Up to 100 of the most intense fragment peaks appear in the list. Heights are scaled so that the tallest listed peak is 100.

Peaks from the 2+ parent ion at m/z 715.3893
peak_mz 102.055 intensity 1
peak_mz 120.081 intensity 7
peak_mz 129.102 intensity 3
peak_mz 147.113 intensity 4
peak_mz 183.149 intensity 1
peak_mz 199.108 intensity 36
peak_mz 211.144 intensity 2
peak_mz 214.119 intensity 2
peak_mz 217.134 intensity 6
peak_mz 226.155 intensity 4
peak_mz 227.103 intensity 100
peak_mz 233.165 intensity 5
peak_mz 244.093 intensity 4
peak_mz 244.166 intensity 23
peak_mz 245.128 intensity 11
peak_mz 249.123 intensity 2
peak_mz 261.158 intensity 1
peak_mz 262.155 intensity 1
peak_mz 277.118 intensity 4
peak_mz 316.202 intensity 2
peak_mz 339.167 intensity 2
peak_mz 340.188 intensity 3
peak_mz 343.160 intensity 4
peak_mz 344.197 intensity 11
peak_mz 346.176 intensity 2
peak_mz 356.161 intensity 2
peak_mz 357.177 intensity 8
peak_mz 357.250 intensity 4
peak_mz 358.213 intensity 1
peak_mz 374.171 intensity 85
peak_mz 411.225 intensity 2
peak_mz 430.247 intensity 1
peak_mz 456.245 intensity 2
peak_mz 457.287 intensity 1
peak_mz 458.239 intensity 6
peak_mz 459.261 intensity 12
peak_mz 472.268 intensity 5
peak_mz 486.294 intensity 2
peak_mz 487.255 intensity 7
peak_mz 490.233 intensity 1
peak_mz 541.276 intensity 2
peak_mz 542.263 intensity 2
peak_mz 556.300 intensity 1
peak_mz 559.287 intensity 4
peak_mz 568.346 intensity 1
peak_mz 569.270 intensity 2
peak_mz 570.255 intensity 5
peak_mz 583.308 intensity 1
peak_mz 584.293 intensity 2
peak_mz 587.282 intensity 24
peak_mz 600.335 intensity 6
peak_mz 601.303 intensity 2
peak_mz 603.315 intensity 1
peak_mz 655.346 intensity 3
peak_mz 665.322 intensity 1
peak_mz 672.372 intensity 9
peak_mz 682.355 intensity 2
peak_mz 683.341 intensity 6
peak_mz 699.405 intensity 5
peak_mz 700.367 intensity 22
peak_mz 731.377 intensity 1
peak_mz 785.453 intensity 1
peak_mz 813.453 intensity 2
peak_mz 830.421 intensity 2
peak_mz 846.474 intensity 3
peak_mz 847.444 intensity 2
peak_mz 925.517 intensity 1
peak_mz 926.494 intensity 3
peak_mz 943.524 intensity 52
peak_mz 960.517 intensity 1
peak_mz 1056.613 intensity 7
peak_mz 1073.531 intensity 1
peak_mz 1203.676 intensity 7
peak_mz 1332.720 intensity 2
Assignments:
* 147.113 = y1
* 244.166 = y2
* 357.250 = y3
* 486.294 = y4
* 600.335 = y5
* 699.405 = y6
* 846.474 = y7
* 943.524 = y8
* 472.268 = y8++
* 1056.613 = y9
* 1203.676 = y10
* 1332.720 = y11
* 227.103 = b2
* 374.171 = b3
* 487.255 = b4
* 731.377 = b6
* 1073.531 = b9
* 129.102 = y1-H2O
* 226.155 = y2-H2O
* 583.308 = y5-NH3
* 925.517 = y8-H2O
* 356.161 = b3-H2O
* 199.108 = a2
* 346.176 = a3
* 459.261 = a4
* 183.149 = int LP-CO
* 211.144 = int LP
* 214.119 = int VN
* 217.134 = int PF-CO
* 233.165 = int FL-CO
* 244.093 = int NE
* 245.128 = int PF
* 249.123 = int EF-CO
* 261.158 = int FL
* 277.118 = int EF
* 339.167 = int NEL-H2O
* 340.188 = int ELP
* 343.160 = int VNE
* 344.197 = int PFV
* 357.177 = int NEL
* 358.213 = int FLP
* 456.245 = int VNEL
* 458.239 = int PFVN
* 490.233 = int FVNE
* 587.282 = int PFVNE
* 700.367 = int PFVNEL
* 102.055 = E immonium
* 120.081 = F immonium
Best candidate: PEFLPFVNELPK, 99%
Elemental formula: C70H104N14O18
Share of listed intensity explained: 89%
Peptide ends: one end was not made by the enzyme
Stretches of unproven order: none

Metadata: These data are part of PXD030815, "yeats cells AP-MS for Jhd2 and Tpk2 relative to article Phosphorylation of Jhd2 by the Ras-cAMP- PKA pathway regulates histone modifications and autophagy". The sample originates from Saccharomyces cerevisiae. Yeast grown in YPD to OD600 1.0; bead-beater lysis; anti-FLAG or IgG bead pull-down of tagged bait; on-bead reduction, alkylation, trypsin digestion; C18 desalting; nanoLC (PepMap C18, 70 min gradient) on Q Exactive HF, DDA; Proteome Discoverer search with phosphosites. Conditions of this sample: material: affinity-purified protein complexes from cell lysate; medium: YPD rich medium; time: grown to OD600 1.0; extract: anti-FLAG or IgG bead affinity purification, on-bead trypsin digest. Enzyme: trypsin. Instrument: Q Exactive HF; fragmentation: HCD.